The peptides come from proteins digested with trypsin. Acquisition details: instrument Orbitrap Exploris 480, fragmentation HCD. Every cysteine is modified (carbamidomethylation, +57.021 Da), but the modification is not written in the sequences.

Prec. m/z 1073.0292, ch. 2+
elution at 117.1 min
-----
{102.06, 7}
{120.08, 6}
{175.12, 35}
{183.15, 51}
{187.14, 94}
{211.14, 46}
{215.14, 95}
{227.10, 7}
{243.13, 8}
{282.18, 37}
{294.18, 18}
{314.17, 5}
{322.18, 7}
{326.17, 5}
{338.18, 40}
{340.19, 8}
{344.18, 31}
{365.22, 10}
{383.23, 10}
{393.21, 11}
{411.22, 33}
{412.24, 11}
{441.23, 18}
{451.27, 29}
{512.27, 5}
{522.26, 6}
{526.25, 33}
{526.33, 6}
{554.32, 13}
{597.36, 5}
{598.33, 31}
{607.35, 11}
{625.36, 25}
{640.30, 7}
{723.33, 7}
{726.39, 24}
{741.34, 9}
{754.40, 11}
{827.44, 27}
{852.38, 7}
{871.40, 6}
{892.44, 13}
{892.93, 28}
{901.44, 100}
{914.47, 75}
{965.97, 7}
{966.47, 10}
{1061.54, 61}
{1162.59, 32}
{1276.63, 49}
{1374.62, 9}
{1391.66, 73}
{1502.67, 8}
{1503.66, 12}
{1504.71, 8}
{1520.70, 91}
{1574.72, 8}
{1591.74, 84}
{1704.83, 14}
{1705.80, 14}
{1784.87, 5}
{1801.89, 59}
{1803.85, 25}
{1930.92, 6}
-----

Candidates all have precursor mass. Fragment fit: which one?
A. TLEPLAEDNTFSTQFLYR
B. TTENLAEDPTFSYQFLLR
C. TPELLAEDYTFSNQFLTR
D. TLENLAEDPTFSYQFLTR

TLEPLAEDNTFSTQFLYR, choice A.

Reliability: 0.99
Fragment matches:
Imm-E 102.06
Imm-F 120.08
y1 175.12
int. PL-28 183.15
a2 187.14
int. PL 211.14
b2 215.14
int. EP 227.10
int. LE 243.13
int. PLA 282.18
int. LAE 314.17
int. LEP-18 322.18
b3-18 326.17
y2 338.18
int. LEP 340.19
b3 344.18
int. EPLA 411.22
b4 441.23
y3 451.27
b5 554.32
a6 597.36
y4 598.33
b6-18 607.35
b6 625.36
int. PLAEDN 640.30
y5 726.39
b7 754.40
y6 827.44
y15-18(2+) 892.44
y15-17(2+) 892.93
y15(2+) 901.44
y7 914.47
y16(2+) 965.97
y16(2+)+i 966.47
y8 1061.54
y9 1162.59
y10 1276.63
y11-17 1374.62
y11 1391.66
y12-17 1503.66
y12 1520.70
y13-17 1574.72
y13 1591.74
y14 1704.83
y15 1801.89
y16 1930.92